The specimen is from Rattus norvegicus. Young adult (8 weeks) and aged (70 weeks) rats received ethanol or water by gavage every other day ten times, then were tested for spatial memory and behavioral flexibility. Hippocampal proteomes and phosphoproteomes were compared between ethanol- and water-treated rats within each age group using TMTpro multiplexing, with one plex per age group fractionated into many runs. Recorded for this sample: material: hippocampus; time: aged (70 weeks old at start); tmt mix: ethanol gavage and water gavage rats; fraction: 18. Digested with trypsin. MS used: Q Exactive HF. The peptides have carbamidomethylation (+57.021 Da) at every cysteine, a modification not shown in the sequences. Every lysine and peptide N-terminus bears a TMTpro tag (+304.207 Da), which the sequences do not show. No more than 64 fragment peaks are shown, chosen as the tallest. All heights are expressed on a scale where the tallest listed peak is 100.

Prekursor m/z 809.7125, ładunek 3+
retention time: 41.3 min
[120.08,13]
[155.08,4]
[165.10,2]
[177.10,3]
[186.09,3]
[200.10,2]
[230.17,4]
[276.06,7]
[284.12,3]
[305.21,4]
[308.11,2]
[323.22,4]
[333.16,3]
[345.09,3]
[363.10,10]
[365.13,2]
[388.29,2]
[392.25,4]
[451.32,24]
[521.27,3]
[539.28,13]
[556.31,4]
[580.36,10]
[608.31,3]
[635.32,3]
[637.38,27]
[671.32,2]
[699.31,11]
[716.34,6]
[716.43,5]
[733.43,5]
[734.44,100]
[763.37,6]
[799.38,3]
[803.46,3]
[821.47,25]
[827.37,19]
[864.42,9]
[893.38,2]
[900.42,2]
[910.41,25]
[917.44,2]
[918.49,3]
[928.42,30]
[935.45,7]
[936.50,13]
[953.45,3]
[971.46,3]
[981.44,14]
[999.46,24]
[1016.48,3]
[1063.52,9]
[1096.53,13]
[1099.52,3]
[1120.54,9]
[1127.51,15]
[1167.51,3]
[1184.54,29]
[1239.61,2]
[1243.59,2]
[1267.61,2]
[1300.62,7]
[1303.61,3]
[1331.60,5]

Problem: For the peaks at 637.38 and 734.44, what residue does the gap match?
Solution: Observed difference: 97.06. Matching residue: proline (P). Residue mass: 97.05.

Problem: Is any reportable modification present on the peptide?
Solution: Yes, modified as follows: oxidation on M2.

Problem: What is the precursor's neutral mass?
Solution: 2426.116 Da = 3 × (m/z − 1.00728).

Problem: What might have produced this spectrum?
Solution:
* SM[+15.9949]CQTAQGFCDSPGEK (99%)

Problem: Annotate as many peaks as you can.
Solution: {"y1+ +K": 451.32, "y2+ +E": 580.36, "y3+ +G": 637.38, "y4+ +P": 734.44, "y5+ +S": 821.47, "y6+ +D": 936.50, "y7+ +C": 1096.53, "y8+ +F": 1243.59, "y9+ +G": 1300.62, "b1+ +S": 392.25, "b2+ +M[+15.9949]": 539.28, "b3+ +C": 699.31, "b4+ +Q": 827.37, "b5+ +T": 928.42, "b6+ +A": 999.46, "b7+ +Q": 1127.51, "b8+ +G": 1184.54, "b9+ +F": 1331.60, "y4-H2O+": 716.43, "y5-H2O+": 803.46, "y6-H2O+": 918.49, "b2-H2O+": 521.27, "b3-CH4SO+": 635.32, "b4-CH4SO+": 763.37, "b5-CH4SO+": 864.42, "b5-H2O+": 910.41, "b6-CH4SO+": 935.45, "b6-H2O+": 981.44, "b7-CH4SO+": 1063.52, "b8-CH4SO+": 1120.54, "b8-NH3+": 1167.51, "b9-CH4SO+": 1267.61, "a3+": 671.32, "a4+": 799.38, "a5+": 900.42, "a6+": 971.46, "a7+": 1099.52, "a9+": 1303.61, "PG internal": 155.08, "QG internal": 186.09, "AQ internal": 200.10, "CD internal": 276.06, "PGE internal": 284.12, "FC internal": 308.11, "QGF internal": 333.16, "CDS-H2O internal": 345.09, "CDS internal": 363.10, "GFC internal": 365.13, "immonium F": 120.08, "tag ion": 305.21}

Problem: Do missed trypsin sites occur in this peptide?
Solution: No missed sites.

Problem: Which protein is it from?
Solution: Vacuolar protein sorting-associated protein 51 homolog (Vps51, A6HZC7), residues 500 to 515.